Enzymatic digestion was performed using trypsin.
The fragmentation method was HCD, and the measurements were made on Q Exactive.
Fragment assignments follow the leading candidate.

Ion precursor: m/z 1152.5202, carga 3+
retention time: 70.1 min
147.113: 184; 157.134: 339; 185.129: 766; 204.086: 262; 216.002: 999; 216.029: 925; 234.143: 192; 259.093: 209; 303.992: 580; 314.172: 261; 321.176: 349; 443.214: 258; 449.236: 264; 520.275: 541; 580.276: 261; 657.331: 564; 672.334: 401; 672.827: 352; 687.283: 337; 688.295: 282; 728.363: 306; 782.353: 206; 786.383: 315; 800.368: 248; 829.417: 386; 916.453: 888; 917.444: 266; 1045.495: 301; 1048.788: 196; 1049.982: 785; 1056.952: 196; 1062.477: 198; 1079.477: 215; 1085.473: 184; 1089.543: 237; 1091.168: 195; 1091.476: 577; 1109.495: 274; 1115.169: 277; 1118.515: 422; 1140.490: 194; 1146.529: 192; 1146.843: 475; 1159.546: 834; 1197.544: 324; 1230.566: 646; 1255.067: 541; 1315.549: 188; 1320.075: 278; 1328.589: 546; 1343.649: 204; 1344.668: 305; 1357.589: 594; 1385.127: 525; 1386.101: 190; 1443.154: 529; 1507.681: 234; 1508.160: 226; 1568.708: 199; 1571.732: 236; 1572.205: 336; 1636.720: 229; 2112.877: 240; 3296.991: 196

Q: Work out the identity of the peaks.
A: y1 at 147.113, a2 at 157.134, b2 at 185.129, y2 at 234.143, int. EE at 259.093, b3 at 314.172, y3 at 321.176, b4 at 443.214, y4 at 449.236, y5 at 520.275, y11++ at 580.276, y6 at 657.331, y13++ at 672.334, b6 at 687.283, y7 at 728.363, b7-H2O at 782.353, y15++ at 786.383, b7 at 800.368, y8 at 829.417, y9 at 916.453, y10 at 1045.495, y20++ at 1049.982, b19++ at 1056.952, b9 at 1062.477, y21-H2O++ at 1109.495, y21++ at 1118.515, prec-H2O+++ at 1146.529, prec-NH3+++ at 1146.843, y11 at 1159.546, y23++ at 1197.544, y12 at 1230.566, y24++ at 1255.067, y25-NH3++ at 1320.075, y25++ at 1328.589, y13 at 1343.649, b12 at 1357.589, y26++ at 1385.127, b19 at 2112.877

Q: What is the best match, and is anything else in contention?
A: LAEEEDLFDSAHPEEGDLDLANESTAHAQSSK, 99%